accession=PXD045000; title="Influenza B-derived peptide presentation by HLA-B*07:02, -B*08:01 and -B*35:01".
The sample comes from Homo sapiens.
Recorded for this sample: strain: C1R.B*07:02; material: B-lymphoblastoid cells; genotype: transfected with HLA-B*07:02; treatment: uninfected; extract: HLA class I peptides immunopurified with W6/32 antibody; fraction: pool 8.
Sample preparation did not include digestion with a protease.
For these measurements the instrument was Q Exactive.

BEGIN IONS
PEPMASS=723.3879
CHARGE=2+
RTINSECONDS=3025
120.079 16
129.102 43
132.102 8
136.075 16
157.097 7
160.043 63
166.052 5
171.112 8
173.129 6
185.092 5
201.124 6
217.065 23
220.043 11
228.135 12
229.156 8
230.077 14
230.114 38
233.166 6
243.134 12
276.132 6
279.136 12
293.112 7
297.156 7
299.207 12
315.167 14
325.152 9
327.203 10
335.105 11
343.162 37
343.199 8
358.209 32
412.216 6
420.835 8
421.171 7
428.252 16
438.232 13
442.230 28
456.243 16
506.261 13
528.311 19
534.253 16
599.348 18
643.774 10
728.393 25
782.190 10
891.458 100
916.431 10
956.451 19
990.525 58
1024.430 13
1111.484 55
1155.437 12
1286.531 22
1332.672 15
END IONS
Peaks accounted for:
| m/z | ion |
|---|---|
| 230.114 | y2 |
| 358.209 | y3 |
| 528.311 | y5 |
| 599.348 | y6 |
| 728.393 | y7 |
| 891.458 | y8 |
| 990.525 | y9 |
| 1332.672 | y13 |
| 343.162 | b4 |
| 456.243 | b5 |
| 325.152 | b4-18 |
| 438.232 | b5-18 |
| 201.124 | a2 |
| 315.167 | a4 |
| 428.252 | a5 |
| 171.112 | internal-GL |
| 228.135 | internal-GGL |
| 230.077 | internal-DGG |
| 293.112 | internal-YE |
| 299.207 | internal-GLK |
| 327.203 | internal-GGLV |
| 421.171 | internal-YEAG |
| 136.075 | immonium Y |
Assignment: LDGGLVYEAGLKPN - secure, 99%
PTMs: none
Theoretical neutral mass: 1444.7562 Da
Precursor mass error: +3.5 ppm
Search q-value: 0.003
Source protein: Serotransferrin (TF, Q29443)
Stretches of unproven order: D2-G4, G10-L11, P13-N14